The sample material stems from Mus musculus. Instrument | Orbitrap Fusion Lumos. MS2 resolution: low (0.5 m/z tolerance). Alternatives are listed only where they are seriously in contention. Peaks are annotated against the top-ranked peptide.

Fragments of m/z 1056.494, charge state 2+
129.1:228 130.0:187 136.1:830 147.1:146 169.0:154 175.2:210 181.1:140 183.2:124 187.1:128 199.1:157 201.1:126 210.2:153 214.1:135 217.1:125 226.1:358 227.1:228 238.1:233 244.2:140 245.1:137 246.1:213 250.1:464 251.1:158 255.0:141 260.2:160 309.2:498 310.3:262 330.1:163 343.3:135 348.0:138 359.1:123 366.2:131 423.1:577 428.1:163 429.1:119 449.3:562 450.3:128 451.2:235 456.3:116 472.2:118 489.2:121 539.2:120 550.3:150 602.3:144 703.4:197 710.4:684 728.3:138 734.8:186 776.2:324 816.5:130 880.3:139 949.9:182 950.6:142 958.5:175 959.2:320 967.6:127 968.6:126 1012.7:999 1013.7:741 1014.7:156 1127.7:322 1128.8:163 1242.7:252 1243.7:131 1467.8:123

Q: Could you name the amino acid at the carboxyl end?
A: That is arginine (R).

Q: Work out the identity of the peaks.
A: 175.2: y1 +R, 489.2: y4 +LSN, 602.3: y5 +L, 703.4: y6 +T, 816.5: y7 +L, 1012.7: y9 +PV, 1127.7: y10 +D, 1242.7: y11 +D, 1467.8: y13 +PK, 359.1: y3-NH3, 776.2: y14-H3PO4++, 238.1: b3-H3PO4, 366.2: b4-H3PO4, 550.3: b10-H3PO4++, 1013.7: y9 isotope, 1128.8: y10 isotope, 1243.7: y11 isotope

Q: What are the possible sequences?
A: GT[+79.9663]PQT[+79.9663]PKDDPVLTLLSNR
Confidence: firm

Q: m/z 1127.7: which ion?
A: m/z 1127.7: y10, the last 10 residues (DPVLTLLSNR), charge 1+.

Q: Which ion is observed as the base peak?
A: The peak at m/z 1012.7 is the ion y9, which here means the last 9 residues (PVLTLLSNR), charge 1+.